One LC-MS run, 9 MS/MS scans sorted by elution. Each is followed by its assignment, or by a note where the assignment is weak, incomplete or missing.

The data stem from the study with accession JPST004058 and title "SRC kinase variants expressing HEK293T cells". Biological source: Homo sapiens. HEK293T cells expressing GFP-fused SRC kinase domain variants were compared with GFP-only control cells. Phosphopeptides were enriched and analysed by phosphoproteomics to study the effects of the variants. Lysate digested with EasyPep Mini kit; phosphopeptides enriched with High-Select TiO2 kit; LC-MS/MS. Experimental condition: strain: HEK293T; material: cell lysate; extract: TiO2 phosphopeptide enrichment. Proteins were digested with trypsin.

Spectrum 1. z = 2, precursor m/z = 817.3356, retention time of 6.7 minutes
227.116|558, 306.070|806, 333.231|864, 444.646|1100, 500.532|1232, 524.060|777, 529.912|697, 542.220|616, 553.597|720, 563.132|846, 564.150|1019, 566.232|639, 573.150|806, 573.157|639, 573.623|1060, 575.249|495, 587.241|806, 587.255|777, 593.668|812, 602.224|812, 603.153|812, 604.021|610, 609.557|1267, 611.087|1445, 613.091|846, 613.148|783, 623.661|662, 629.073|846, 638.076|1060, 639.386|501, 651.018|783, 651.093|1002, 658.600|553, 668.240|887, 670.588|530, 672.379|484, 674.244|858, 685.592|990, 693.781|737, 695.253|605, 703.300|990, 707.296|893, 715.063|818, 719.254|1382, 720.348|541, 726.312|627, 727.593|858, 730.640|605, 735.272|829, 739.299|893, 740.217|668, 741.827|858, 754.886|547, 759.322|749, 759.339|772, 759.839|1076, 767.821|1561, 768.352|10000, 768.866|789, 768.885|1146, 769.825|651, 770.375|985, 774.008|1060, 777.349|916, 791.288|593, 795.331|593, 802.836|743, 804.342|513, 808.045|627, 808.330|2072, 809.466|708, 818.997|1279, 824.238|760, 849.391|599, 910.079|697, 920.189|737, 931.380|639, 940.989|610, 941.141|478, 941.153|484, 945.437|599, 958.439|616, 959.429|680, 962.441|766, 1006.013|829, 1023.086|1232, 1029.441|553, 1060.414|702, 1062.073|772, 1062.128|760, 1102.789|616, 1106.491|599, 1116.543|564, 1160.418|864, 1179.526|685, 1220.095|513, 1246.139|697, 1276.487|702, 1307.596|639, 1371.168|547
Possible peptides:
1. NDKSEEEQSSSS(+79.97)VK [30%]
2. NDKSEEEQSS(+79.97)SSVK [25%]
3. NDKSEEEQSSS(+79.97)SVK [25%]
4. NDKSEEEQS(+79.97)SSSVK [10%]
Too few site-determining ions to place the modification firmly.
Fragment ions, taking the likeliest candidate: y5+ = 587.241; y8+ = 931.380; y9+ = 1060.414; y11+ = 1276.487; y9-H3PO4+ = 962.441; b13-H2O++ = 735.272; prec-H2O++ = 808.330

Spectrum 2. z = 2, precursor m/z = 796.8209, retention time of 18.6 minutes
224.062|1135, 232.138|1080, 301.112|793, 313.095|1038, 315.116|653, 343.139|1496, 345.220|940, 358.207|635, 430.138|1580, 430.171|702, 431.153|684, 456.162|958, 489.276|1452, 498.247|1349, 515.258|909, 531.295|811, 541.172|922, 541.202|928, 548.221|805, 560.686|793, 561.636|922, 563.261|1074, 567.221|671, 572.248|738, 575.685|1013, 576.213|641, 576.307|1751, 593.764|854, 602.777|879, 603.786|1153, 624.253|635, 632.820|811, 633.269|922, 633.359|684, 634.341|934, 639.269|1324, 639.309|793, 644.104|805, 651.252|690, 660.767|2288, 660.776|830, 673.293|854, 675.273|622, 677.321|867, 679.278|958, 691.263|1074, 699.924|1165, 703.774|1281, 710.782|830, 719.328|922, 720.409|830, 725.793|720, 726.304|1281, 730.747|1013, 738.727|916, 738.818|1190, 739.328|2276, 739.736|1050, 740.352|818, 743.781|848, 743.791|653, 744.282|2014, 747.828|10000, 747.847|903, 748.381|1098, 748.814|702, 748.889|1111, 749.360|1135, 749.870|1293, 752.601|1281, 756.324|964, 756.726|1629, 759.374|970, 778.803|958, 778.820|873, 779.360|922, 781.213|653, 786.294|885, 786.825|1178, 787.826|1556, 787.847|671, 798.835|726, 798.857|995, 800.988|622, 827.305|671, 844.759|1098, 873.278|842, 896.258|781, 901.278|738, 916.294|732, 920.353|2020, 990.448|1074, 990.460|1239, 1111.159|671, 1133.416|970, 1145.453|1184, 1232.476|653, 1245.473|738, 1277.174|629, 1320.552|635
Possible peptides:
1. WSSSGSGSGS(+79.97)GSGSLGR [50%]
2. WSSSGSGS(+79.97)GSGSGSLGR [35%]
3. WSSSGS(+79.97)GSGSGSGSLGR [10%]
4. WSSSGSGSGSGS(+79.97)GSLGR [5%]
Too few site-determining ions to place the modification firmly.
Fragment ions, taking the likeliest candidate: y2+ = 232.138; y3+ = 345.220; y5+ = 489.276; y6+ = 576.307; y13+ = 1145.453; y14+ = 1232.476; y16++ = 703.774; y9-H3PO4+ = 759.374; y12-H3PO4+ = 990.460; y15-H2O++ = 651.252; b3-H2O+ = 343.139; b4-H2O+ = 430.171; b16-H3PO4+ = 1320.552; prec-H3PO4++ = 747.828; prec-H2O++ = 787.826

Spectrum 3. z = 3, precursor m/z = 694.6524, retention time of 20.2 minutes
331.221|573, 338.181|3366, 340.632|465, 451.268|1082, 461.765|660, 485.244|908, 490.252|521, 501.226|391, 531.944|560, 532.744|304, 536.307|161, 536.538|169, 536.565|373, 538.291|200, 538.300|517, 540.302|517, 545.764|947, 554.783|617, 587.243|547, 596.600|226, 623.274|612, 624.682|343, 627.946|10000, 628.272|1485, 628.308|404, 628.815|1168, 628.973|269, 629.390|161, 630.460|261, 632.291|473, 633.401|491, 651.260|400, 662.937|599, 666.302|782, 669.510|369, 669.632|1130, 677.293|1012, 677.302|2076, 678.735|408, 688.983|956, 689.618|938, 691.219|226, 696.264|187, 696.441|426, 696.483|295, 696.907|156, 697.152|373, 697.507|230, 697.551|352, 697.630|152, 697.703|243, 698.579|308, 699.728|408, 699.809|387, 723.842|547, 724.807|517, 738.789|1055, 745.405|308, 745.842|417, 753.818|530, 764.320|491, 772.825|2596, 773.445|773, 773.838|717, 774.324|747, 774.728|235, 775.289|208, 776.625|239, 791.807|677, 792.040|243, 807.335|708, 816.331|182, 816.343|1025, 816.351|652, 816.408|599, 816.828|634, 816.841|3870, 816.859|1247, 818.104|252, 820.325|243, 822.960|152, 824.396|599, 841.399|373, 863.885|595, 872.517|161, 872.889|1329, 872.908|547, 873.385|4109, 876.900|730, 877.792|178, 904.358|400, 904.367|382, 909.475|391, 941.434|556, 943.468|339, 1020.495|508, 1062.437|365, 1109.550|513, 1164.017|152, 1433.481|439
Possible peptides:
1. SLHLSPQEQSASY(+79.97)QDRR [55%]
2. SLHLSPQEQSAS(+79.97)YQDRR [20%]
3. SLHLSPQEQS(+79.97)ASYQDRR [15%]
Too few site-determining ions to place the modification firmly.
Fragment ions, taking the likeliest candidate: y2+ = 331.221; y6+ = 904.367; y8+ = 1062.437; y12++ = 772.825; y13++ = 816.343; y14++ = 872.889; y15+++ = 627.946; b3+ = 338.181; b4+ = 451.268; b5+ = 538.300; b9+ = 1020.495; y9-NH3++ = 587.243; y10-H2O++ = 651.260; y12-NH3++ = 764.320; y13-H2O++ = 807.335; y14-H2O++ = 863.885; b7-H2O+ = 745.405; b10-NH3++ = 545.764; prec-NH3+++ = 688.983

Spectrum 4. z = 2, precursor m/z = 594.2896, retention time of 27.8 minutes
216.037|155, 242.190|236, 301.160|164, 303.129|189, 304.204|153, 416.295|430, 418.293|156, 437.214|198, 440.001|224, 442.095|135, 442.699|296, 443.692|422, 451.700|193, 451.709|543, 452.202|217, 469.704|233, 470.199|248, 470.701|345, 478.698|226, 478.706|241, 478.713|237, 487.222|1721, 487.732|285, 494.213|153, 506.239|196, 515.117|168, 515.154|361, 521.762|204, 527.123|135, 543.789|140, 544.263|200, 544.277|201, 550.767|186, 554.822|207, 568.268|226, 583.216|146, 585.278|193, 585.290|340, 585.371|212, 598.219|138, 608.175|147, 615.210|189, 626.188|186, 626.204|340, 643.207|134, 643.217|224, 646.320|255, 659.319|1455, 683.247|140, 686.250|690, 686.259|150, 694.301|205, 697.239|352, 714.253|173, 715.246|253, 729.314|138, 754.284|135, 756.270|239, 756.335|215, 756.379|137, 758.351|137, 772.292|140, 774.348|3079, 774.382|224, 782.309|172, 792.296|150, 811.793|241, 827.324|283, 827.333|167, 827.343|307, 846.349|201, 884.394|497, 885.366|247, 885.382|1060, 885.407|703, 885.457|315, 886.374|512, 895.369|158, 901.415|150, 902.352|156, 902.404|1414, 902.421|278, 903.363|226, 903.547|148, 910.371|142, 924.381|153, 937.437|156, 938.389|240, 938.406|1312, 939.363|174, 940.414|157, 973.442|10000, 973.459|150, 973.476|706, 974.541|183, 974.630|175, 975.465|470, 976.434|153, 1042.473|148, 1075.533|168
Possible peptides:
1. TIAQDY(+79.97)GVLK [99%]
Molecular formula: C50H83N12O19P
Fragment ions: y5+ = 659.319; y6+ = 774.348; y7+ = 902.404; y7++ = 451.700; y8+ = 973.442; y8++ = 487.222; b6+ = 772.292; y6-H2O+ = 756.335; y7-H2O+ = 884.394; y7-NH3+ = 885.382; y7-H2O++ = 442.699; y8-NH3++ = 478.713; b6-H2O+ = 754.284; b8-H2O+ = 910.371; prec-H2O++ = 585.278; int. DY(+79.97)GV = 515.154; y7++ isotope = 452.202

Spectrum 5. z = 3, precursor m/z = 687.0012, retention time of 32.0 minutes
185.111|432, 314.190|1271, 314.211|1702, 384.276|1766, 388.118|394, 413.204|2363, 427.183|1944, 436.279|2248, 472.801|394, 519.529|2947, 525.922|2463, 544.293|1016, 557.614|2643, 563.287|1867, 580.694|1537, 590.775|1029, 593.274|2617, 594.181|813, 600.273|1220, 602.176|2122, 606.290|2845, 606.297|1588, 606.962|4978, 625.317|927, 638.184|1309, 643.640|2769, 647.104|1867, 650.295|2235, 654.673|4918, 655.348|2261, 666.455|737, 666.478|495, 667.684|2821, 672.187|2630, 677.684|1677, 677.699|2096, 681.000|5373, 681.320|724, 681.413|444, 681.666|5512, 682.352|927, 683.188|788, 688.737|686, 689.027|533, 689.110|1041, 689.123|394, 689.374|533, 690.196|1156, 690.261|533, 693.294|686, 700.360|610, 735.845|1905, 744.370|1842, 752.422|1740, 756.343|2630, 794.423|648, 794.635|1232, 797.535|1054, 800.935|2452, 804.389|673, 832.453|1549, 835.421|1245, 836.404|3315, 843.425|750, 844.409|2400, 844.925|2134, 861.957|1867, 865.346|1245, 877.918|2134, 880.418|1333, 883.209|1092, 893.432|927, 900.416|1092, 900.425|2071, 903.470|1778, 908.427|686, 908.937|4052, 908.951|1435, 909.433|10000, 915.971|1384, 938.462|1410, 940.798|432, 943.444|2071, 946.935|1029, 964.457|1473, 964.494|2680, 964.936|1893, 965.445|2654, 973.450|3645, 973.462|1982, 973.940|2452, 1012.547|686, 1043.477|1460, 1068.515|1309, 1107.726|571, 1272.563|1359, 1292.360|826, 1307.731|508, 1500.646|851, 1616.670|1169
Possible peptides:
1. IEESIDRVY(+79.97)SLDDIRR [90%]
Molecular formula: C84H140N25O33P
Fragment ions: y13++ = 844.409; y14++ = 908.937; y14+++ = 606.297; y15++ = 973.450; b7+ = 843.425; b9++ = 593.274; b10+ = 1272.563; b12+ = 1500.646; y2-NH3+ = 314.190; y9-NH3++ = 600.273; y11-NH3++ = 735.845; y13-H2O++ = 835.421; y14-NH3++ = 900.416; y15-H2O++ = 964.457; y15-NH3++ = 964.936; b7-H2O++ = 413.204; prec-H2O+++ = 681.000; prec-NH3+++ = 681.320; y15-NH3++ isotope = 965.445

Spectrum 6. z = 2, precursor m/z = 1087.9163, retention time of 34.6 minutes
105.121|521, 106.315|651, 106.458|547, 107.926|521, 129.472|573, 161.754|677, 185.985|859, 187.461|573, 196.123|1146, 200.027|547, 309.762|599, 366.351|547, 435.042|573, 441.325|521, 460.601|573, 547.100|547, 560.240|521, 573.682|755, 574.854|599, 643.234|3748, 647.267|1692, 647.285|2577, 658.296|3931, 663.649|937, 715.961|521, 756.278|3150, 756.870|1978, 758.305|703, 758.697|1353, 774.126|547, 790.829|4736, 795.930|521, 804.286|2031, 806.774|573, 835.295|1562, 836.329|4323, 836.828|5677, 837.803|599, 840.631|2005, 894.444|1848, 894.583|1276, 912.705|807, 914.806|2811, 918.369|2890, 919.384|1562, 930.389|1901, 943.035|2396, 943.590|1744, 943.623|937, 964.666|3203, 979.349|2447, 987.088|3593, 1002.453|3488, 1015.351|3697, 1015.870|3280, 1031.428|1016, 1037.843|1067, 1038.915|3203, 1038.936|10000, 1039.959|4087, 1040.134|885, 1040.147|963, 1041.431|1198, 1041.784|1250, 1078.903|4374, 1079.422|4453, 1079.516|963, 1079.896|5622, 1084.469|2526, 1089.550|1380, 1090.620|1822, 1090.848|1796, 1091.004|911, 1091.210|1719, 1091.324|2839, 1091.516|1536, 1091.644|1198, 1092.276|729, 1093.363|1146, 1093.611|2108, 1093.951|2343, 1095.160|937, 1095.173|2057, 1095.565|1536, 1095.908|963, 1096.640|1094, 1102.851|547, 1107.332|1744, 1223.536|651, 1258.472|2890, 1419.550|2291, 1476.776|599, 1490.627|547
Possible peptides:
1. Y(+79.97)FLHDDRDDGVDY(+79.97)WAK [90%]
Molecular formula: C92H125N23O35P2
Fragment ions: y4+ = 647.267; y7+ = 918.369; y11+ = 1419.550; y13++ = 836.329; b5+ = 756.278; b14++ = 979.349; prec-H3PO4++ = 1038.936; prec-H2O++ = 1078.903; prec-NH3++ = 1079.422; y13++ isotope = 836.828

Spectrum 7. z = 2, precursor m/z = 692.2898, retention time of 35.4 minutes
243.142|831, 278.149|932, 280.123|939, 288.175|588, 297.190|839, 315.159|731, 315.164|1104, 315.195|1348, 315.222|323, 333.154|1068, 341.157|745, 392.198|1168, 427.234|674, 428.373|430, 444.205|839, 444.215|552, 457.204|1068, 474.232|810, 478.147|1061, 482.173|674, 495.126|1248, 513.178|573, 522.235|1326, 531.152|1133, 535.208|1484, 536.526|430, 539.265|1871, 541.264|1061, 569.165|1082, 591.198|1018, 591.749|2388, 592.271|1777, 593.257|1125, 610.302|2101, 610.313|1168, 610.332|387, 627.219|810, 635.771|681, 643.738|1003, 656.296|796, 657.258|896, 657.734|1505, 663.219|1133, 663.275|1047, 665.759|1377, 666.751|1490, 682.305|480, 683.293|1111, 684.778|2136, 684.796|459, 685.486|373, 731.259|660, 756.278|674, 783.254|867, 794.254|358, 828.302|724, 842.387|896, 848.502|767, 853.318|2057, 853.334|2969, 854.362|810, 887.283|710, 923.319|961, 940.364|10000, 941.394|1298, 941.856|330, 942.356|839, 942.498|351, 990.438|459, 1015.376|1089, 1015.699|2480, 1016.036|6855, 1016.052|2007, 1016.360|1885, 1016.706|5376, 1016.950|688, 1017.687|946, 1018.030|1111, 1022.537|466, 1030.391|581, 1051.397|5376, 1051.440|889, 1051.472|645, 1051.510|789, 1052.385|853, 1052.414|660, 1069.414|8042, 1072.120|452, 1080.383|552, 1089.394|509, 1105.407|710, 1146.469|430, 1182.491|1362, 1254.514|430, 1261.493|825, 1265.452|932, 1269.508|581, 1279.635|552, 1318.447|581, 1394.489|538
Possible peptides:
1. NSLESY(+79.97)AFNMK [99%]
Molecular formula: C57H87N14O22PS
Fragment ions: y3+ = 392.198; y4+ = 539.265; y5+ = 610.302; y6+ = 853.334; y7+ = 940.364; y8+ = 1069.414; y8++ = 535.208; y9+ = 1182.491; y9++ = 591.749; y10+ = 1269.508; b3+ = 315.164; b4+ = 444.205; y4-NH3+ = 522.235; y8-H2O+ = 1051.397; y8-NH3+ = 1052.385; b9-NH3+ = 1089.394; int. AFN = 333.154; int. ESY(+79.97)A = 531.152

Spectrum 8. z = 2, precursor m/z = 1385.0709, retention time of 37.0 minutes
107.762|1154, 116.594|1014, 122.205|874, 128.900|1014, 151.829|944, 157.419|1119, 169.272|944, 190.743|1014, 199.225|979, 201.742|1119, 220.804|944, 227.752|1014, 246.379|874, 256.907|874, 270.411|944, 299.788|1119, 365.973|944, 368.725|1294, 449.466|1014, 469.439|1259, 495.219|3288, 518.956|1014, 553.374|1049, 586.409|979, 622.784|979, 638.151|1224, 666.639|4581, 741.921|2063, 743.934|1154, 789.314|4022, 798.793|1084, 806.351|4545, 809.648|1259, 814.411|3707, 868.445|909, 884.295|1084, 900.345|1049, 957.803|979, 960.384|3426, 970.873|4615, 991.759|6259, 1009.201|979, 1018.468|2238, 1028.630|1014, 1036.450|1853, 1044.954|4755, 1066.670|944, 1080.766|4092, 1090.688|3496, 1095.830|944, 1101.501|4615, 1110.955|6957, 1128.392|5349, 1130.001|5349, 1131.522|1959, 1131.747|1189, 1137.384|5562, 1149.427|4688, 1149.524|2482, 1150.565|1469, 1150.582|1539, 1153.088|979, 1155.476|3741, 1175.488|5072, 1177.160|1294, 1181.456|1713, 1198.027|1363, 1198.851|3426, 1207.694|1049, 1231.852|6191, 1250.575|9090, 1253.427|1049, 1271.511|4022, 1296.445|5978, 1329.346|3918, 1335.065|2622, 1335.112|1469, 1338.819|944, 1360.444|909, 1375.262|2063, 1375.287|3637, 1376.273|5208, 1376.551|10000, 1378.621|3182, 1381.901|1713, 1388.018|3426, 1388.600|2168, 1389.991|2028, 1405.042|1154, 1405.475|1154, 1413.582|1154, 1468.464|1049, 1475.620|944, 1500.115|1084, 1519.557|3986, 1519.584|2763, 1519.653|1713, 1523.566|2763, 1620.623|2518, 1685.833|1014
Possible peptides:
1. EVYEGEVTELTPC(+57.02)ETENPMGGY(+79.97)GK [60%]
2. something else [40%]
Fragment ions: y7+ = 789.314; y13+ = 1519.557; y14+ = 1620.623; b7+ = 806.351; b9+ = 1036.450; b10+ = 1149.524; b11+ = 1250.575; y12-NH3+ = 1405.475; b10-H2O+ = 1131.522; prec-NH3++ = 1376.551

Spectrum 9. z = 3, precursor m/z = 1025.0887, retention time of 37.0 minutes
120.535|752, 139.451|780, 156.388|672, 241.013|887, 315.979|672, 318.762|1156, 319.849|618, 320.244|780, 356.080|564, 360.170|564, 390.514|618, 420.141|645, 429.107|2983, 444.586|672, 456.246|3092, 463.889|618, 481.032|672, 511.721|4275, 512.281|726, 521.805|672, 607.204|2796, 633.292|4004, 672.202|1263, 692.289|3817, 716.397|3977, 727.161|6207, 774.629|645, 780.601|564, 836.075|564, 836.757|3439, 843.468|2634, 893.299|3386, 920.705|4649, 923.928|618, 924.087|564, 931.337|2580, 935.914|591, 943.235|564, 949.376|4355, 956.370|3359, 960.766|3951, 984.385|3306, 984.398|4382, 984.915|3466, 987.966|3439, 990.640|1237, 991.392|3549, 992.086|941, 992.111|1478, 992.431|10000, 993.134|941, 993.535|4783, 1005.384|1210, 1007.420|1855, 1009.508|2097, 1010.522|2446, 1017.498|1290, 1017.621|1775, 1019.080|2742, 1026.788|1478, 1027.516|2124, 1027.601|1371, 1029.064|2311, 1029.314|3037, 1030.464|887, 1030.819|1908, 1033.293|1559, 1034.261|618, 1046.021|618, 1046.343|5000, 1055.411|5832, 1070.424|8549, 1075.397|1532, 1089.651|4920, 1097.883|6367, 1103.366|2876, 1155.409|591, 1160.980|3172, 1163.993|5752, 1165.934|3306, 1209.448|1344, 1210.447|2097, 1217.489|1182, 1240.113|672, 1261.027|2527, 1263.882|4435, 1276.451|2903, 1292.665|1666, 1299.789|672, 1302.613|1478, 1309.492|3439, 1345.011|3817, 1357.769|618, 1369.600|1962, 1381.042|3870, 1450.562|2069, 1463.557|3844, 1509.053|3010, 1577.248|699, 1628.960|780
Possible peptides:
1. ALEAASLSQHPPSLC(+57.02)IS(+79.97)DS(+79.97)EEEEEER [30%]
2. ALEAASLSQHPPS(+79.97)LC(+57.02)IS(+79.97)DSEEEEEER [25%]
3. something else [45%]
Too few site-determining ions to place the modification firmly.
Fragment ions, taking the likeliest candidate: y7+ = 949.376; y18++ = 1165.934; y19++ = 1209.448; y22++ = 1345.011; b5+ = 456.246; y9-H2O++ = 607.204; y16-H3PO4++ = 984.385; prec-H3PO4+++ = 992.431; prec-H2O+++ = 1019.080